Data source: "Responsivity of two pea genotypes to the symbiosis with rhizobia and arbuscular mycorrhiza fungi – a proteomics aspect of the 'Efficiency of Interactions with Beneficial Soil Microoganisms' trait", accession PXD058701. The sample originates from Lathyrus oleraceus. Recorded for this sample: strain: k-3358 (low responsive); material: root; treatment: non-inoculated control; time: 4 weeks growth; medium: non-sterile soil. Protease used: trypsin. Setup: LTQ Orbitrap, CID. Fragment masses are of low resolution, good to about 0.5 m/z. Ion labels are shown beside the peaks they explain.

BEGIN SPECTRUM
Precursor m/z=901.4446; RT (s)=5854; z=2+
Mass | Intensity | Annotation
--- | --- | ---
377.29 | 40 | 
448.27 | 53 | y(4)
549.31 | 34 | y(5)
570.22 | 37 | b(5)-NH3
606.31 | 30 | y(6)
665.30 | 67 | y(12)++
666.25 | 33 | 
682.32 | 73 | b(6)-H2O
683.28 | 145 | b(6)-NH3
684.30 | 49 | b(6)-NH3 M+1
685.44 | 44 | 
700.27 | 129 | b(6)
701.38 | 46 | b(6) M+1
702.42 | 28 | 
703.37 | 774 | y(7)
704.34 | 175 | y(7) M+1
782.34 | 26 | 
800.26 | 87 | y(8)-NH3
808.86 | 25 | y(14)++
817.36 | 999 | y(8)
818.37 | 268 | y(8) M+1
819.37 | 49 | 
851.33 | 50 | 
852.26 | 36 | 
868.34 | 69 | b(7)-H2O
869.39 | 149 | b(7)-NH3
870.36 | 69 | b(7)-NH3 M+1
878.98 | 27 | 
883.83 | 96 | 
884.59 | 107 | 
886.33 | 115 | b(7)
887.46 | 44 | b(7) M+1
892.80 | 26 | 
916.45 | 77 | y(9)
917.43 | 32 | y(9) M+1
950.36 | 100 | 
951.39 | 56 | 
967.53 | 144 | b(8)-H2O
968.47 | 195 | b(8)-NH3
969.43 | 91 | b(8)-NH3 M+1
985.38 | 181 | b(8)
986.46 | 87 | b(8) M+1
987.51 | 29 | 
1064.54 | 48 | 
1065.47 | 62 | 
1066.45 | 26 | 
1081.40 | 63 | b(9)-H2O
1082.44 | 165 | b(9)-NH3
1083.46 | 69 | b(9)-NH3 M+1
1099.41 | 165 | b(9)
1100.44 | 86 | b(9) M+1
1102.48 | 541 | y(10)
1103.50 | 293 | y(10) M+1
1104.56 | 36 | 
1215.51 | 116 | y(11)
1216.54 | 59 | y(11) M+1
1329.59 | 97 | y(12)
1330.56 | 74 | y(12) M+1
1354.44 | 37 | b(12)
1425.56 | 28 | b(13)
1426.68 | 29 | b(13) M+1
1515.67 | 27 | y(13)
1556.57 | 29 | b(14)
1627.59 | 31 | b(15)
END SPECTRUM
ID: GQTWNLWVNPGTAMAR
Match probability: 99%
Precursor mass error: +0.9 ppm | Organism: Pisum sativum | Neutral mass: 1800.875 Da